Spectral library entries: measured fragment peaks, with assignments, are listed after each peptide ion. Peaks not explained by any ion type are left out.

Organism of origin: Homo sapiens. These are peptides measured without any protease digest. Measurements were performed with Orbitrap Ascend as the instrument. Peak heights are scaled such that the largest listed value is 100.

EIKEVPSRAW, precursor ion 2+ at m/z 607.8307
159.092,5 W immonium;
185.094,2 int(PS);
197.129,3 int(VP);
205.097,4 y(1)+;
215.139,15 a(2)+;
240.134,3 int(KE-H2O);
258.146,2 int(KE);
357.214,2 int(KEV);
371.228,2 b(3)+;
482.261,15 b(4)-H2O+;
496.779,3 b(9)-H2O++;
500.272,5 b(4)+;
543.310,8 y(9)++;
581.331,16 b(5)-H2O+;
616.321,100 y(5)+;
715.388,48 y(6)+;
826.423,3 y(7)-H2O+;
844.432,65 y(7)+;
972.528,68 y(8)+;
1214.656,62 precursor+
Confidence: very strong

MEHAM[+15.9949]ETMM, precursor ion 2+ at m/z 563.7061
150.058,36 y(1)+;
233.096,6 a(2)+;
281.099,14 y(2)+;
398.149,13 b(3)+;
414.656,21 b(7)-H2O++;
423.660,8 b(7)++;
469.188,11 b(4)+;
616.224,14 b(5)+;
681.271,11 b(6)-CH4SO+;
717.273,16 a(6)+;
745.265,22 b(6)+;
828.301,100 b(7)-H2O+;
846.314,68 b(7)+;
959.337,25 b(8)-H2O+;
977.357,42 b(8)+
Confidence: very strong

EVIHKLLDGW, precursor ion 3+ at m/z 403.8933
110.071,53 H immonium;
159.092,100 W immonium;
187.087,10 y(1)-H2O+;
201.124,39 a(2)+;
205.097,17 y(1)+;
211.108,5 b(2)-H2O+;
229.119,15 b(2)+;
244.109,5 y(2)-H2O+;
262.119,12 y(2)+;
286.140,5 int(LDG);
342.203,4 b(3)+;
379.246,17 int(IHK);
425.732,6 y(7)-H2O++;
461.251,45 b(4)-H2O+;
470.298,6 int(KLLD);
492.330,14 int(IHKL);
494.286,7 b(9)-H2O++;
589.346,42 b(5)-H2O+;
607.358,12 b(5)+;
702.431,47 b(6)-H2O+;
720.443,9 b(6)+;
731.408,4 y(6)+;
815.515,22 b(7)-H2O+;
868.462,12 y(7)+;
930.539,9 b(8)-H2O+
Confidence: very strong